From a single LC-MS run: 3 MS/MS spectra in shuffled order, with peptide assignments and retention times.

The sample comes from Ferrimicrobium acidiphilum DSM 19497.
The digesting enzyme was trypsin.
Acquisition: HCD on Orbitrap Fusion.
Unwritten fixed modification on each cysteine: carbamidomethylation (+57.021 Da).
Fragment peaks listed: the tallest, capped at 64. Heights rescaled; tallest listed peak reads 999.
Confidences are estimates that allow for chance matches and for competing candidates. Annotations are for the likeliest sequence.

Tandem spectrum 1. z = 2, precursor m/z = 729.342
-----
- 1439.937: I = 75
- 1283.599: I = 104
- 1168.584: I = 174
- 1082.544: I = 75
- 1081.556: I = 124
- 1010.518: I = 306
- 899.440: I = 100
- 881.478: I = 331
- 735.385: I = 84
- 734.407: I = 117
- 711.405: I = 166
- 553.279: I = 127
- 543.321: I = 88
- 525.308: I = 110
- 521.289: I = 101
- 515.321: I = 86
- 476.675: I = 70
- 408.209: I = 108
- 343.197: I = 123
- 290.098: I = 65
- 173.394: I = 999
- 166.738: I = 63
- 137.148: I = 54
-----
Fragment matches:
408.209: y4
521.289: y5 +L
734.407: y7 +NV
881.478: y8 +F
1010.518: y9 +E
1081.556: y10 +A
1168.584: y11 +S
1283.599: y12 +D
290.098: b3 +SSD
Putative IDs:
#1 SSDSAEFNVLSSSK	0.99
tR = 28.8 min

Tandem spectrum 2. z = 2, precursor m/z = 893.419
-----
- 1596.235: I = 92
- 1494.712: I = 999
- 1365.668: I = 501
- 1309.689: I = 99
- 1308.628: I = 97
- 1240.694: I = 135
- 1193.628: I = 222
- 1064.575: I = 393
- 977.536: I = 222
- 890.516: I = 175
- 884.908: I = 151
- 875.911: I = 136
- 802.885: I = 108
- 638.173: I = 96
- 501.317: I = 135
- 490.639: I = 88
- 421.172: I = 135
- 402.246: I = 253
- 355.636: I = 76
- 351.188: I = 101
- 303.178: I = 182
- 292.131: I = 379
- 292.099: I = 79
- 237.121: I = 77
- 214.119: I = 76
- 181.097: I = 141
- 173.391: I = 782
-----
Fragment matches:
303.178: y3 +AGR
402.246: y4 +V
501.317: y5 +V
890.516: y8 +FEL
977.536: y9 +S
1064.575: y10 +S
1193.628: y11 +E
1365.668: y13 +GD
1494.712: y14 +E
292.131: b2 +YQ
421.172: b3 +E
802.885: y15-H2O^2+
884.908: prec-NH3^2+
Putative IDs:
#1 YQEGDESSFELVVAGR	0.99
tR = 34.6 min

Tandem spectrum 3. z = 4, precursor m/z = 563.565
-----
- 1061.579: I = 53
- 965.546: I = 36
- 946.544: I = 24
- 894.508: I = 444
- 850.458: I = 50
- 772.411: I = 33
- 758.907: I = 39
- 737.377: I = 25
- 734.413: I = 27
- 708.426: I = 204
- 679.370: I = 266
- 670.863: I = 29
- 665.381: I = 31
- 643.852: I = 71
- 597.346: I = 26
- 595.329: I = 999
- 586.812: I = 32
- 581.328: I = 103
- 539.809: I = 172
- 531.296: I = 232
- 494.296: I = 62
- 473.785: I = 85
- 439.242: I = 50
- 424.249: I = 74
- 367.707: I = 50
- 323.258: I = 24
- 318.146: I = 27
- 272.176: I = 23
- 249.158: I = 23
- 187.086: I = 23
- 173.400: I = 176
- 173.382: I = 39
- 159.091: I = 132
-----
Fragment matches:
494.296: y4
708.426: y6 +IT
894.508: y7 +W
965.546: y8 +A
597.346: b5
734.413: b6 +H
367.707: b6^2+
424.249: b7^2+ +L
473.785: b8^2+ +V
1061.579: b9 +D
531.296: b9^2+
595.329: b10^2+ +Q
643.852: b11^2+ +P
679.370: b12^2+ +A
772.411: b13^2+ +W
439.242: y7-NH3^2+
586.812: b10-NH3^2+
670.863: b12-NH3^2+
159.091: immonium W
Putative IDs:
#1 RQALQHLVDQPAWITSFLK	0.99
tR = 39.3 min